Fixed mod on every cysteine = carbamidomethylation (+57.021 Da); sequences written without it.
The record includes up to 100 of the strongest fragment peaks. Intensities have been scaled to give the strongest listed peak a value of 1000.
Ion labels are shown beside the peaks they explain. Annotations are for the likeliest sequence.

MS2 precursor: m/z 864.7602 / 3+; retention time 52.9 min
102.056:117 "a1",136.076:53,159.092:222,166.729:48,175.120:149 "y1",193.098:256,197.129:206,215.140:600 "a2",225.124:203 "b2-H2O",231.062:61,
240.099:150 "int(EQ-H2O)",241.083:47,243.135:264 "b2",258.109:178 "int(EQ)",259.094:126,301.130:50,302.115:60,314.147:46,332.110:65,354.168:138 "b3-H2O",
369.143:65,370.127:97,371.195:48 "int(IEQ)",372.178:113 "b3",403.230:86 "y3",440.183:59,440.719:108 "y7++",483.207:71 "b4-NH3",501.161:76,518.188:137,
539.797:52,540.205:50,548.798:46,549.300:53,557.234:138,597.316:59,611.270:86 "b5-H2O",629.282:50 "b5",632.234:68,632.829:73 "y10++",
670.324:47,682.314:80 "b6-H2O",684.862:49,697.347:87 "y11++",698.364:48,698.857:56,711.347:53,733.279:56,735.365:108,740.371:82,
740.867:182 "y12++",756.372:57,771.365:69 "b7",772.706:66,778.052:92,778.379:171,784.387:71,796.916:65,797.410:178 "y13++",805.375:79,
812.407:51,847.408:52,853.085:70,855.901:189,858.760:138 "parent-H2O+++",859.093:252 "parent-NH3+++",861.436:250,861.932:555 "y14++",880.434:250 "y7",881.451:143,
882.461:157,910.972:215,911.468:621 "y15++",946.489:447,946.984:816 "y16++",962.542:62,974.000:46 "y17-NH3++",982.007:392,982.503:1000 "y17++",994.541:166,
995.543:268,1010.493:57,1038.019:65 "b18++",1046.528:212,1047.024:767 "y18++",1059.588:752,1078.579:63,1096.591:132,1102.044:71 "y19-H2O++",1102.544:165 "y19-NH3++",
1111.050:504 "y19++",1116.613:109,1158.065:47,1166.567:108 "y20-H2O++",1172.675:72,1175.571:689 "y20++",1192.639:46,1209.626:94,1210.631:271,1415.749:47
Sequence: EIEQEAAVELSQ[Deamidated]LRDPQHDLDR - confident, 99%
PTMs: deamidation on Q12 | Monoisotopic mass: 2591.2463 Da | Explained intensity: 54% | Protein match: Cytochrome b-c1 complex subunit Rieske, mitochondrial (UQCRFS1, P47985) | Protein positions: 183-204 | Taxon: Homo sapiens | Observed mass: 2591.259 Da | Stretches of unproven order: E1-I2, L13-D15, P16-H18, L20-D21

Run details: Derived from Homo sapiens. Sample conditions: clinical group: histologically normal; time: adult; material: heart; extract: basic reversed-phase peptide fractionation; method: basic reversed-phase fractionation, LTQ Orbitrap Velos; fraction: 26. Digestion was done with trypsin. How were the ions fragmented? By HCD.